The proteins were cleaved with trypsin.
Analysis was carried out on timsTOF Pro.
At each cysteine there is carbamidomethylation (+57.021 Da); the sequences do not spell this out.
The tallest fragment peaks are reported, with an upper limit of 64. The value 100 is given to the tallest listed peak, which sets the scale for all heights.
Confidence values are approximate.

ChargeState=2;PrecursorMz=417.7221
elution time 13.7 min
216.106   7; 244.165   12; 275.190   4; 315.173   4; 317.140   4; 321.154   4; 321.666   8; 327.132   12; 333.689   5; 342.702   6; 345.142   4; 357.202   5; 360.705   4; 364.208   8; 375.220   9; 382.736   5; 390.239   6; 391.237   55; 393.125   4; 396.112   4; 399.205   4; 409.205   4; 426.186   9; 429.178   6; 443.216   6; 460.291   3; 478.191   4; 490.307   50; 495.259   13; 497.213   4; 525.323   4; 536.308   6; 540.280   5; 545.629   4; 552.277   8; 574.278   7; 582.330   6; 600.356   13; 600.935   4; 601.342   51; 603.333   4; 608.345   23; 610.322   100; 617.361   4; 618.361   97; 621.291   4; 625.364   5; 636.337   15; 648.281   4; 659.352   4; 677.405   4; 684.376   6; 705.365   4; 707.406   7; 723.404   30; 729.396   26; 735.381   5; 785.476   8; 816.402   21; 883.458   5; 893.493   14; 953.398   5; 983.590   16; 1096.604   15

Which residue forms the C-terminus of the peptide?
Lysine (K).

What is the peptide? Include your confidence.
DTQVFPK (95%)

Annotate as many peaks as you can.
y2: 244.17
a3: 317.14
b3-18: 327.13
b3: 345.14
y3: 391.24
precursor-17^2: 409.21
y4: 490.31
y5-17: 601.34
y5: 618.36

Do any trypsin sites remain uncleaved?
None.

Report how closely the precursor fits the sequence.
Theory gives m/z 417.7214; the error is then +1.6 ppm.